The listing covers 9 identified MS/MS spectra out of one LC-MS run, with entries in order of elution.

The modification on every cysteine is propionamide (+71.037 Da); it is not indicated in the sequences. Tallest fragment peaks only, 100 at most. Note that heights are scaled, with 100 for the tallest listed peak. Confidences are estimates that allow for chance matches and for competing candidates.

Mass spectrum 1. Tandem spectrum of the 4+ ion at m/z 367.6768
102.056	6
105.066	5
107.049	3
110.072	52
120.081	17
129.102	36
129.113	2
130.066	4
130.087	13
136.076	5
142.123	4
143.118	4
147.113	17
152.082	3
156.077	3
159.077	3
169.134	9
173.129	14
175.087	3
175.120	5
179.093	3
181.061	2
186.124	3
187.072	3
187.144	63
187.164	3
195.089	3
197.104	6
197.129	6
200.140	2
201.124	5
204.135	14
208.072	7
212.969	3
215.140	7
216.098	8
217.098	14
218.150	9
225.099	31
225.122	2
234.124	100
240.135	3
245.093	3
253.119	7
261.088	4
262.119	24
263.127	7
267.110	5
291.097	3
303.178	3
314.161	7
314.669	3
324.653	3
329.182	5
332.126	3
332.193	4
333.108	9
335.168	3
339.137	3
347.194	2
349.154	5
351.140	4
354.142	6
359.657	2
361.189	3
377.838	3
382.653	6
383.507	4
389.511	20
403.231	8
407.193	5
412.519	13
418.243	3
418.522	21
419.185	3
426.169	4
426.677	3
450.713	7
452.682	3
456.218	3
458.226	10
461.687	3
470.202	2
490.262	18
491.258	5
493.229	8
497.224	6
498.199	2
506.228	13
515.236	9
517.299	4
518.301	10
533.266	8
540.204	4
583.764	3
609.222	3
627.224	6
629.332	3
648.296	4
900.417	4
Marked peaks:
147.113 y1 +K
204.135 y2 +G
332.193 y3 +Q
403.231 y4 +A
490.262 y5 +S
407.193 y8^2+ +GEH
900.417 y9 +S
450.713 y9^2+
515.236 y10^2+ +E
583.764 y11^2+ +H
389.511 y11^3+
418.522 y12^3+ +S
456.218 y13^3+ +I
215.140 b2 +TI
129.102 y1-H2O
130.087 y1-NH3
186.124 y2-H2O
506.228 y10-H2O^2+
197.129 b2-H2O
187.144 a2
354.142 int(SHE)
102.056 immonium E
110.072 immonium H
Hits:
1. TISHESGEHSAQGK | 99%
Formula: C59H94N20O24; Calculated monoisotopic mass: 1466.6750 Da; Matched intensity: 40%; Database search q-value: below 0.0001

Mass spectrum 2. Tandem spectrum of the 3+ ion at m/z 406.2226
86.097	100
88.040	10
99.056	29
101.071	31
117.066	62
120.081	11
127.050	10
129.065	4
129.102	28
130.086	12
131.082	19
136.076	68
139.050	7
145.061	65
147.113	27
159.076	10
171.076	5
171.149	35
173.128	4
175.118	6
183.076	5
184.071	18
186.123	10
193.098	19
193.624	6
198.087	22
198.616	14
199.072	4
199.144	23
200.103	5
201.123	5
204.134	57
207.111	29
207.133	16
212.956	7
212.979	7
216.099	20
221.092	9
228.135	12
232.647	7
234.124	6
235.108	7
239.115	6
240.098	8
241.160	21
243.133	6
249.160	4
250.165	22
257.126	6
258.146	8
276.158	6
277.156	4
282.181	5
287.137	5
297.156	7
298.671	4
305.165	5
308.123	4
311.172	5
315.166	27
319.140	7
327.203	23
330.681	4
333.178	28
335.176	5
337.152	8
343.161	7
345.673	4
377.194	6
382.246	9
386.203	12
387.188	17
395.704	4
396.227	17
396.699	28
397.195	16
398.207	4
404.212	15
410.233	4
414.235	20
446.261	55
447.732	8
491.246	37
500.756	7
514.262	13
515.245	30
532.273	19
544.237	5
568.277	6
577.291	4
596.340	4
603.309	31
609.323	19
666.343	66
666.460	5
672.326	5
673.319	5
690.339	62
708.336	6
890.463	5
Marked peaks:
147.113 y1 +K
276.158 y2 +E
404.212 y3 +Q
532.273 y4 +Q
603.309 y5 +A
690.339 y6 +S
345.673 y6^2+
890.463 y8 +SI
199.144 b2 +VV
327.203 b3 +Q
414.235 b4 +S
129.102 y1-H2O
130.086 y1-NH3
258.146 y2-H2O
386.203 y3-H2O
387.188 y3-NH3
514.262 y4-H2O
515.245 y4-NH3
672.326 y6-H2O
673.319 y6-NH3
500.756 y9-H2O^2+
396.227 b4-H2O
596.340 b6-H2O
171.149 a2
287.137 int(SAQ)
297.156 int(VQS-H2O)
315.166 int(VQS)
86.097 immonium L/I
101.071 immonium Q
Hits:
1. VVQSISAQQEK | 99%
Formula: C51H89N15O19; Calculated monoisotopic mass: 1215.6459 Da; Matched intensity: 37%; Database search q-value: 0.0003

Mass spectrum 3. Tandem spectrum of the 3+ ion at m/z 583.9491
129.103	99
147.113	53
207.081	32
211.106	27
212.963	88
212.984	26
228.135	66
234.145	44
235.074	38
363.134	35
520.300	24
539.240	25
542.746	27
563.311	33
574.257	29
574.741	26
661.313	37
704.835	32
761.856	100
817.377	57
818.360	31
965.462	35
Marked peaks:
147.113 y1 +K
234.145 y2 +S
563.311 y5 +TEV
965.462 y8 +CEV
704.835 y12^2+
761.856 y13^2+ +N
228.135 b2 +VQ
129.103 y1-H2O
817.377 y14-NH3^2+
211.106 b2-NH3
Hits:
1. VQNEEGKCEVTEVSK | 90%
Formula: C71H120N20O29S; Calculated monoisotopic mass: 1748.8251 Da; Matched intensity: 57%; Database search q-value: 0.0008

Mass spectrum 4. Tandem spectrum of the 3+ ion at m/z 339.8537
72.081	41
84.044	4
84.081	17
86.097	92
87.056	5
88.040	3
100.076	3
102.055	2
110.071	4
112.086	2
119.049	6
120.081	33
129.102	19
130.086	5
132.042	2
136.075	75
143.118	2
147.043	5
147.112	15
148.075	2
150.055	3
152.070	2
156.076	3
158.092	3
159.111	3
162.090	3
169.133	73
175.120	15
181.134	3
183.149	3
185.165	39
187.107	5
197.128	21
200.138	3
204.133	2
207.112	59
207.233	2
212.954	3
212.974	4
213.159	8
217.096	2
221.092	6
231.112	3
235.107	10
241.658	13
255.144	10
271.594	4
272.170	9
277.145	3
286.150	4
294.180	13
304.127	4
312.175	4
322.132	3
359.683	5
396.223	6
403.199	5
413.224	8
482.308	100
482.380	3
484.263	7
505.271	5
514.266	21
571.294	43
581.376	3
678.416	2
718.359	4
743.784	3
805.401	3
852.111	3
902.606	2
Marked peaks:
175.120 y1 +R
312.175 y2 +H
413.224 y3 +T
207.112 y3^2+
484.263 y4 +A
571.294 y5 +S
286.150 y5^2+
718.359 y6 +F
359.683 y6^2+
805.401 y7 +S
403.199 y7^2+
213.159 b2 +LV
158.092 y1-NH3
277.145 y5-H2O^2+
185.165 a2
159.111 int(VS-CO)
187.107 int(VS)
217.096 int(SF-H2O)
235.107 int(SF)
72.081 immonium V
86.097 immonium L/I
110.071 immonium H
112.086 immonium R-NH3
120.081 immonium F
Hits:
1. LVSFSATHR | 99%
Formula: C45H72N14O13; Calculated monoisotopic mass: 1016.5403 Da; Matched intensity: 45%; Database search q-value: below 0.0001

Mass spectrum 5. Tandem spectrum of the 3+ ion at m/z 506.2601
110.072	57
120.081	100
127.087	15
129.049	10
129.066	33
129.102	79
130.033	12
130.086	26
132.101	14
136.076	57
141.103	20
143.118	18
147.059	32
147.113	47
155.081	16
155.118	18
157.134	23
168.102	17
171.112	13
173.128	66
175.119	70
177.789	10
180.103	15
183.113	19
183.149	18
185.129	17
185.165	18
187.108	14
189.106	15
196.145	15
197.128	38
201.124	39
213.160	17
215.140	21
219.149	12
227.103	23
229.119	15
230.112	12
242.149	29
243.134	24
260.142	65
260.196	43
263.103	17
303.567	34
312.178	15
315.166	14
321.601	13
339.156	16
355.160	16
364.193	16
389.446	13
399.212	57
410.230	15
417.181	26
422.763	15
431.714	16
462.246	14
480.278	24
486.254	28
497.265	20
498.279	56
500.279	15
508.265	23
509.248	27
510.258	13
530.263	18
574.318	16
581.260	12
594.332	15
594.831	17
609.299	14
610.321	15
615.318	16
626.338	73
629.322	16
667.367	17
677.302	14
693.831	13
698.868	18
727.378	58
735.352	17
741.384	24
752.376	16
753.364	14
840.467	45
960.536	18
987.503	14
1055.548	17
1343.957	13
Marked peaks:
175.119 y1 +R
312.178 y2 +H
399.212 y3 +S
498.279 y4 +V
626.338 y5 +Q
727.378 y6 +T
364.193 y6^2+
840.467 y7 +L
987.503 y8 +M(ox)
615.318 y10^2+ +EL
417.181 b3 +CLE
530.263 b4 +L
677.302 b5 +M(ox)
147.059 a1
260.142 a2
315.166 int(QVS)
110.072 immonium H
Hits:
1. CLELM(ox)LTQVSHR | 99%
Formula: C63H109N19O20S2; Calculated monoisotopic mass: 1515.7538 Da; Matched intensity: 29%; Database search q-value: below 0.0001

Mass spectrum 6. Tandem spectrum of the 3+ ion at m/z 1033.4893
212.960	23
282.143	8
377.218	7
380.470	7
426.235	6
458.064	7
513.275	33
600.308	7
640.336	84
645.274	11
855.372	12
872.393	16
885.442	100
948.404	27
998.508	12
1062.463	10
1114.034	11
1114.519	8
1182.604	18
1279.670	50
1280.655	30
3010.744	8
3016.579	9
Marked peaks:
513.275 y5
600.308 y6 +S
885.442 y9 +PST
998.508 y10 +L
1182.604 y12 +PS
1279.670 y13 +P
640.336 y13^2+
1114.034 y22^2+
645.274 b6
872.393 b8 +LN
855.372 b8-NH3
282.143 int(PPS)
Hits:
1. LSEEDALNPFTSQGSQDPPSLPSTSPPGSR | 90%
Formula: C131H204N36O51; Calculated monoisotopic mass: 3097.4476 Da; Matched intensity: 72%; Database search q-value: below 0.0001

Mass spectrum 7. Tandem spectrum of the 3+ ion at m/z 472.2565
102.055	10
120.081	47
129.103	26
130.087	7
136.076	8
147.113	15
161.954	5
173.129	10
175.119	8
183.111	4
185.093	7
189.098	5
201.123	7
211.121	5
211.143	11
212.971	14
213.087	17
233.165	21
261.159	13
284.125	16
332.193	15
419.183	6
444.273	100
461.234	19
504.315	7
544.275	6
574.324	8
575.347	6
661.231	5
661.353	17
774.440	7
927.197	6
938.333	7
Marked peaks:
147.113 y1 +K
332.193 y3 +AN
461.234 y4 +E
574.324 y5 +L
661.353 y6 +S
774.440 y7 +L
261.159 b2 +LF
544.275 b5 +PDA
129.103 y1-H2O
130.087 y1-NH3
233.165 a2
284.125 int(PDA)
102.055 immonium E
120.081 immonium F
Hits:
1. LFPDAPLSLEANK | 99%
Formula: C65H103N15O20; Calculated monoisotopic mass: 1413.7504 Da; Matched intensity: 49%; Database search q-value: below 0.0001

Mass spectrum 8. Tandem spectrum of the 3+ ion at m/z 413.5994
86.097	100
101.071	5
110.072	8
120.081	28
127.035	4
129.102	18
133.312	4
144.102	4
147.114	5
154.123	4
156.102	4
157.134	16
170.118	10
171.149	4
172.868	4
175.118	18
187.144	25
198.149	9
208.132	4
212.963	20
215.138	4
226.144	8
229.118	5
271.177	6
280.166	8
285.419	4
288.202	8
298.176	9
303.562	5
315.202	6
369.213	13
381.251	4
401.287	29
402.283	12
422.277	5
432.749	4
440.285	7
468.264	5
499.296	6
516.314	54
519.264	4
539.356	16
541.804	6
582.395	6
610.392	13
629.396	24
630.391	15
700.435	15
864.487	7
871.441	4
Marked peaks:
175.118 y1 +R
288.202 y2 +L
401.287 y3 +L
516.314 y4 +D
629.396 y5 +L
315.202 y5^2+
700.435 y6 +A
440.285 b4
539.356 b5 +V
610.392 b6 +A
271.177 y2-NH3
422.277 b4-H2O
582.395 a6
229.118 int(LD)
280.166 int(PTV-H2O)
298.176 int(PTV)
369.213 int(PTVA)
86.097 immonium L/I
Hits:
1. KLPTVALDLLR | 99%
Formula: C57H103N15O15; Calculated monoisotopic mass: 1237.7758 Da; Matched intensity: 57%; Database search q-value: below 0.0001

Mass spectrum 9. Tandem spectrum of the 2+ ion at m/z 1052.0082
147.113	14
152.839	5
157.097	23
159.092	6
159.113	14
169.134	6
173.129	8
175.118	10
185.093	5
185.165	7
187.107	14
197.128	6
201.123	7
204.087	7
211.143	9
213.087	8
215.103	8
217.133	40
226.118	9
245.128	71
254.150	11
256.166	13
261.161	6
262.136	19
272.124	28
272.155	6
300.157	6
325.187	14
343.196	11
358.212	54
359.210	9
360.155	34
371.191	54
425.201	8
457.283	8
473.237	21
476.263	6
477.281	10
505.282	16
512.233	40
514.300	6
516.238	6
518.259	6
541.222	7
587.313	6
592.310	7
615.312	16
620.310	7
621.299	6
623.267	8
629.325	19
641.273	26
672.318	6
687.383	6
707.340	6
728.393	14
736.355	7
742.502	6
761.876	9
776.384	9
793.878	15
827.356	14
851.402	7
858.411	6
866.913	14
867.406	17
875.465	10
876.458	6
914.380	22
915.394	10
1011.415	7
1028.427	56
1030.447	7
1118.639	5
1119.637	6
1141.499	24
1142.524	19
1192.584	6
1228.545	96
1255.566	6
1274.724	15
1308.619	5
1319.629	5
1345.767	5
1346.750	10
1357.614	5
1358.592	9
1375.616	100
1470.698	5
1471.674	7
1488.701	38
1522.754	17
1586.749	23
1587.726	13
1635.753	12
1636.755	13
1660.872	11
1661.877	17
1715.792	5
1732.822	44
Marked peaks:
147.113 y1 +K
262.136 y2 +D
425.201 y3 +Y
512.233 y4 +S
641.273 y5 +E
827.356 y6 +W
914.380 y7 +S
1028.427 y8 +N
1141.499 y9 +I
1228.545 y10 +S
1375.616 y11 +F
1488.701 y12 +L
1635.753 y13 +F
1732.822 y14 +P
866.913 y14^2+
157.097 b2 +VG
256.166 b3 +V
371.191 b4 +D
615.312 b6 +PF
728.393 b7 +L
875.465 b8 +F
623.267 y5-H2O
1011.415 y8-NH3
1357.614 y11-H2O
1358.592 y11-NH3
1470.698 y12-H2O
1471.674 y12-NH3
1715.792 y14-NH3
858.411 y14-NH3^2+
343.196 a4
587.313 a6
173.129 int(SI-CO)
185.093 int(DP-CO)
187.107 int(VD-CO)
201.123 int(SI)
213.087 int(DP)
215.103 int(VD)
217.133 int(PF-CO)
245.128 int(PF)
261.161 int(FL)
272.124 int(GVD)
358.212 int(PFL)
360.155 int(DPF)
473.237 int(DPFL)
505.282 int(PFLF)
592.310 int(PFLFS)
159.092 immonium W
1636.755 y13 M+1
Hits:
1. VGVDPFLFSINSWESYDK | 99%
Formula: C99H139N21O30; Calculated monoisotopic mass: 2101.9997 Da; Matched intensity: 69%; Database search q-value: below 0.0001

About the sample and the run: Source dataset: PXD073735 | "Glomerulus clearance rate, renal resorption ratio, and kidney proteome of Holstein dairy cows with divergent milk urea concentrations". The analysed material came from Bos taurus. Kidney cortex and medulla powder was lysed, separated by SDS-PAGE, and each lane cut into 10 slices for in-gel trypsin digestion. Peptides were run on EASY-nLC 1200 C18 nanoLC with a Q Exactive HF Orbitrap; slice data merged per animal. Enzymatic digestion was performed using trypsin. The mass spectrometer used for acquisition was Q Exactive HF.